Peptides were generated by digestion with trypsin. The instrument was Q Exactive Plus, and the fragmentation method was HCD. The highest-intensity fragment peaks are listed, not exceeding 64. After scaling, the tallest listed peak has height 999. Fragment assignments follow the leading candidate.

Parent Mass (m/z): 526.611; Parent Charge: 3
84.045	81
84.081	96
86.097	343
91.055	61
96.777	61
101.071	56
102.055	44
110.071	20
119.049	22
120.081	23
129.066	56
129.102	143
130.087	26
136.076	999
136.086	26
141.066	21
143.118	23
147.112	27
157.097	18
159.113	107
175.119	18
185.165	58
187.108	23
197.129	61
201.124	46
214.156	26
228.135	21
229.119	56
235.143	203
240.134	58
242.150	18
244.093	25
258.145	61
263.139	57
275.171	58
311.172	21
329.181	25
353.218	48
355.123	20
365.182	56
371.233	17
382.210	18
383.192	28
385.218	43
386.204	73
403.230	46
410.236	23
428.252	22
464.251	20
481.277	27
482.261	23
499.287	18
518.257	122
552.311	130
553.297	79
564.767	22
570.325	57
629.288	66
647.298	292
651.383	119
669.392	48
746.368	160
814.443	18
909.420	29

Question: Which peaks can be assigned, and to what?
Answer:
ion	m/z
imm E-H2O	84.045
imm K-NH3	84.081
imm L/I	86.097
a1	101.071
imm E	102.055
y1-H2O	129.102
y1-NH3	130.087
imm Y	136.076
y1	147.112
internal TV	201.124
a2	214.156
internal VE	229.119
internal VY-CO	235.143
b2	242.150
internal DQ	244.093
y2-NH3	258.145
internal VY	263.139
y2	275.171
internal GTVA	329.181
b4-H2O	382.210
b4-NH3	383.192
y3-H2O	385.218
y3-NH3	386.204
y3	403.230
b5-H2O	481.277
b5-NH3	482.261
b5	499.287
y4	518.257
b6-H2O	552.311
b6-NH3	553.297
b6	570.325
y5-H2O	629.288
y5	647.298
b7-H2O	651.383
b7	669.392
y6	746.368
b8-H2O	814.443

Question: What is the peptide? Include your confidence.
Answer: QIGTVAVYVEDQQK
Chance of being right: 0.99

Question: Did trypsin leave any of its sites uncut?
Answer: No missed cleavages.

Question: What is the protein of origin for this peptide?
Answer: Uncharacterized protein YetH (yetH, O31535, Bacillus subtilis), residues 4 to 17.